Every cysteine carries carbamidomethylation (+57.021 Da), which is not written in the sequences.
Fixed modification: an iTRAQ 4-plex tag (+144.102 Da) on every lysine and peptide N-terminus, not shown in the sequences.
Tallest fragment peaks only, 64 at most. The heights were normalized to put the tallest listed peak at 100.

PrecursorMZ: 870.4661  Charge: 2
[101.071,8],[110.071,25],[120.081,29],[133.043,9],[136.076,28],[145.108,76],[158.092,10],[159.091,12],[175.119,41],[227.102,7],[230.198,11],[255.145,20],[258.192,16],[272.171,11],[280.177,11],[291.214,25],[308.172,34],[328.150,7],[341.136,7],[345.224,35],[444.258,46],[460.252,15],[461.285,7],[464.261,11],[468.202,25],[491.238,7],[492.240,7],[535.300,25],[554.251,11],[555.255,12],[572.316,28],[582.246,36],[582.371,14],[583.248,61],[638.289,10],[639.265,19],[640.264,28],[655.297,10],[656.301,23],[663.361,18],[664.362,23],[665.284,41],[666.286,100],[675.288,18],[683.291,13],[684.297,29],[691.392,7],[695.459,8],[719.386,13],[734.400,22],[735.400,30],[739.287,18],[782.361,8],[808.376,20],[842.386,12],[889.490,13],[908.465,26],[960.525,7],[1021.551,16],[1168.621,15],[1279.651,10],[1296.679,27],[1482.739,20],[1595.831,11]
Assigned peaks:
175.12,y1+ +R
272.17,y2+ +P
908.47,y8+
1021.55,y9+ +L
1168.62,y10+ +F
1296.68,y11+ +Q
1482.74,y13+ +AD
258.19,b1+ +I
444.26,b3+ +AD
572.32,b4+ +Q
719.39,b5+ +F
889.49,b7+ +LG
960.53,b8+ +A
158.09,y1-NH3+
255.15,y2-NH3+
1279.65,y11-NH3+
230.20,a1+
691.39,a5+
101.07,imm Q
120.08,imm F
136.08,imm Y
145.11,intact tag
Top hit: IADQFLGAMYTLPR (99%)
Monoisotopic mass: 1738.9198 Da; Share of listed intensity explained: 36%; Bonds covered: 9 of 13; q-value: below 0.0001; Protein: Lysine-specific histone demethylase 1A (Kdm1a, Q6ZQ88); Organism: Mus musculus; Precursor neutral mass: 1738.918 Da; Residues the ladder does not order: A2-D3, M9-L12

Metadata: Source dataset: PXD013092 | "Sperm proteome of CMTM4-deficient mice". The sample is from Mus musculus. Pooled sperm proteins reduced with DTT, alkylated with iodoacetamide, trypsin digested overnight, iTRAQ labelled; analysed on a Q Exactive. Sample conditions: material: sperm; itraq mix: Cmtm4 knockout and wild type. Digested with trypsin. The mass spectrometer used for acquisition was Q Exactive.